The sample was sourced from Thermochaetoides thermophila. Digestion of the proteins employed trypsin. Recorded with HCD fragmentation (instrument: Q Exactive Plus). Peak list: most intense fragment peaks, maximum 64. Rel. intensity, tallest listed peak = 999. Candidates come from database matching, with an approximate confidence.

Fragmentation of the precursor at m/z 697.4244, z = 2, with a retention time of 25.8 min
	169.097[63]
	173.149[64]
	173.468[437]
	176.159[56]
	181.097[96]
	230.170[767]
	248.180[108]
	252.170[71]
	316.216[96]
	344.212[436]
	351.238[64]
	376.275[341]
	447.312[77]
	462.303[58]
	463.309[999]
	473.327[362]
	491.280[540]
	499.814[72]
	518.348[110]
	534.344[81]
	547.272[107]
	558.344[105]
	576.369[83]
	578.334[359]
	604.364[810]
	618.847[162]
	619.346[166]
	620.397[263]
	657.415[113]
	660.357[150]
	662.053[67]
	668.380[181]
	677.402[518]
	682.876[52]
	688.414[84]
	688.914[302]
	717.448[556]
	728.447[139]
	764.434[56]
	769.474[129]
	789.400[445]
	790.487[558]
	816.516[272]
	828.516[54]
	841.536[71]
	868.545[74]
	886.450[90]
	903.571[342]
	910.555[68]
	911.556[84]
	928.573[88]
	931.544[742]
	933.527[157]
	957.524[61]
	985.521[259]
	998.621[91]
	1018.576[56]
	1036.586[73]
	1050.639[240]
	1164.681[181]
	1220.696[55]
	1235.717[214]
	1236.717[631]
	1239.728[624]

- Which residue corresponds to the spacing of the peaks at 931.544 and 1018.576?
  Observed 87.032, residue mass 87.032, matched to serine (S).

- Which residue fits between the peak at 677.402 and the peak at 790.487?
  gap=113.085; residue=leucine or isoleucine (L/I); residue mass=113.084

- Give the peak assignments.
  y1	376.275
y2	463.309
y3	578.334
y4	677.402
y5	790.487
y6	903.571
y7	1050.639
b1	344.212
b2	491.280
b3	604.364
b4	717.448
b5	816.516
b6	931.544
b7	1018.576
a1	316.216
a3	576.369
parent-H2O²⁺	688.414
parent-NH3²⁺	688.914
whole tag	230.170

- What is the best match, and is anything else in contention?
  [+229.1629]-NFLIVDSK[+229.1629]
How sure: 99%
Next best: none